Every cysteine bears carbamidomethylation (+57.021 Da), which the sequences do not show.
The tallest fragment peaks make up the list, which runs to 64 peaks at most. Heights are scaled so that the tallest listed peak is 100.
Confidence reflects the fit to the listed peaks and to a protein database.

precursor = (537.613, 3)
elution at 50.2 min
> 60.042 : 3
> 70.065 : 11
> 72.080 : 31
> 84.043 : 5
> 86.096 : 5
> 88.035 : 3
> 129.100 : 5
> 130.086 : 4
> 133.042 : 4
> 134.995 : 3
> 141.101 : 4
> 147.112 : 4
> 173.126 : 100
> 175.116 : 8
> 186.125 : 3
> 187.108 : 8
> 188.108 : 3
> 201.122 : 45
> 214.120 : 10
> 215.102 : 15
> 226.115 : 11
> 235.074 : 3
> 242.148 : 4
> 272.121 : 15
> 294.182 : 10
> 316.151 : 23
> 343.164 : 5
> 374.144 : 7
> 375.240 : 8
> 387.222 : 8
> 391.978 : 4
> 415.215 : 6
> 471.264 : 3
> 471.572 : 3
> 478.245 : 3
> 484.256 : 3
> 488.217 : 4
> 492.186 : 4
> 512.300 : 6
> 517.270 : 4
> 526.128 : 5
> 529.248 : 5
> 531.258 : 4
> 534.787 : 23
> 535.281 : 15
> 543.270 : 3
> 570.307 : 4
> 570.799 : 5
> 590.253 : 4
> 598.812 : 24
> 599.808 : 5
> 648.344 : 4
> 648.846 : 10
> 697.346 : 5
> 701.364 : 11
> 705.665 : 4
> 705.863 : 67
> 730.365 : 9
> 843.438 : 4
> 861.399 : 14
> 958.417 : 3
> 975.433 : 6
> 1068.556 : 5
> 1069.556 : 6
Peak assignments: imm(P) = 70.065; imm(V) = 72.080; imm(Q-NH3) = 84.043; imm(L/I) = 86.096; a2 = 173.126; y1 = 175.116; internal VD-CO = 187.108; b2 = 201.122; internal VD = 215.102; internal QL = 242.148; internal DVG = 272.121; b3 = 316.151; y3 = 375.240; a4 = 387.222; b4 = 415.215; y4 = 512.300; y9^2 = 534.787; b6 = 543.270; y10^2 = 570.307; y11^2 = 598.812; y12^2 = 648.344; y13-NH3^2 = 697.346; y13^2 = 705.863; y6 = 730.365; y7 = 843.438; y9 = 1068.556; y9 isotope = 1069.556
Match: TVDVGAPQLSMHSIR
Confidence: very high
Modified residues: none; Molecular formula: C68H115N21O22S; Monoisotopic mass: 1609.8246 Da; Matched intensity: 69%; Source protein: Aspartyl aminopeptidase (L484_002684, W9S8L4); Neutral mass: 1609.817 Da; Order not fixed by the main ion series: T1-V2, P7-Q8, S10-M11, S13-I14

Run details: Sample origin: Morus alba. Sample conditions: material: suspension culture cells; extract: total protein, phenol extraction, tryptic digest. The protease used was trypsin. Acquisition: CID on 6550 iFunnel Q-TOF LC/MS.